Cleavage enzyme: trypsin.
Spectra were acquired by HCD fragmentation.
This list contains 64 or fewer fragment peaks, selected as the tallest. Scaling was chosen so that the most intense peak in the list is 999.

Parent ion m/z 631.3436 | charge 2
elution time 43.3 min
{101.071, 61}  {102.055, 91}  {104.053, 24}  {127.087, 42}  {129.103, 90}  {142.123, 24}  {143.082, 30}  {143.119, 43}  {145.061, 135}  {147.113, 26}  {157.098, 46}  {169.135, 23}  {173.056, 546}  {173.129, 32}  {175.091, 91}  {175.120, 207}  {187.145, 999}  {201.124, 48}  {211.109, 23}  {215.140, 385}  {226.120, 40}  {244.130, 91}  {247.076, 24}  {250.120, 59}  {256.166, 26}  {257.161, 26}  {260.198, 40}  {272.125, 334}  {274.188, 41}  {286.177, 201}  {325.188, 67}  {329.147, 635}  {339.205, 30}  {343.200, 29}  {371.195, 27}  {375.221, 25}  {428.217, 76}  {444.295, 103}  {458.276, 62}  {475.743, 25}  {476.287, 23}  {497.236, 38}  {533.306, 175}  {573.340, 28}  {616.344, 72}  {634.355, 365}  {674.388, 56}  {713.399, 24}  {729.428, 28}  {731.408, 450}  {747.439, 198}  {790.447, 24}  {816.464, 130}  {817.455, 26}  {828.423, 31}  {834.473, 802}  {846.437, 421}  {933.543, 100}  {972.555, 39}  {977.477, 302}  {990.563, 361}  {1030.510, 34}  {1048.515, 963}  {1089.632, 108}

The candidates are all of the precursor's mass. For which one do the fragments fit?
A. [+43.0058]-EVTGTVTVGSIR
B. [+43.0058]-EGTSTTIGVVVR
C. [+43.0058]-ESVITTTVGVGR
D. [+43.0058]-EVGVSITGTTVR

The answer is D. Matches among the b and y ions: 5 for A, 4 for B, 4 for C and 14 for D.

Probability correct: 0.99
What each peak is:
- imm. E, 102.055
- internal VG-28, 129.103
- a1, 145.061
- internal VG, 157.098
- b1, 173.056
- internal SI-28, 173.129
- y1, 175.120
- internal IT-28, 187.145
- internal SI, 201.124
- internal IT, 215.140
- a2, 244.130
- internal VGV, 256.166
- y2-17, 257.161
- b2, 272.125
- y2, 274.188
- b3, 329.147
- internal VGVS, 343.200
- b4, 428.217
- y4-18, 458.276
- y4, 476.287
- b5-18, 497.236
- y5, 533.306
- y6-18, 616.344
- y6, 634.355
- y7-18, 729.428
- y7, 747.439
- y8-18, 816.464
- y8, 834.473
- y9, 933.543
- y10-18, 972.555
- y10, 990.563
- y11, 1089.632